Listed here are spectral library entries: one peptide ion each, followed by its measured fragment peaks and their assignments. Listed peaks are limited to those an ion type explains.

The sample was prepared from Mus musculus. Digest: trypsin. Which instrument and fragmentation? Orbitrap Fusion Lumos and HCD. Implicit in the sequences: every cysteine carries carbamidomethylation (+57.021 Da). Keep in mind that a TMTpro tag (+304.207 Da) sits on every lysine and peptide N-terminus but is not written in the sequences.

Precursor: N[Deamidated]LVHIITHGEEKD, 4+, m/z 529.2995
102.055 3 = immonium E
110.071 100 = immonium H
159.076 7 = int. GE-CO
187.071 8 = int. GE
195.088 4 = int. HG
211.119 4 = int. TH-CO
223.156 14 = int. HI-CO
237.135 4 = int. VH
239.114 7 = int. TH
251.151 11 = int. HI
305.215 20 = intact tag
350.219 5 = int. LVH
385.230 73 = b4²⁺
411.915 8 = b8³⁺
420.242 51 = b1
425.179 3 = int. THGE
430.922 10 = b9³⁺
441.773 23 = b5²⁺
465.281 5 = int. HIIT
473.936 13 = b10³⁺
494.935 16 = y10³⁺
498.314 10 = b6²⁺
500.755 3 = y6-H2O²⁺
509.760 25 = y6²⁺
516.950 8 = b11³⁺
533.326 81 = b2
539.834 21 = b7-H2O²⁺
548.838 11 = b7²⁺
560.285 13 = y7²⁺
562.353 6 = int. EK
566.348 31 = y2
604.400 10 = a3
616.826 15 = y8²⁺
632.395 94 = b3
673.369 22 = y9²⁺
677.381 8 = y3-H2O
695.390 22 = y3
741.898 13 = y10²⁺
748.417 4 = int. GEEK
769.453 12 = b4
824.432 11 = y4
881.455 34 = y5
1018.512 6 = y6
1119.560 6 = y7
Confidence: high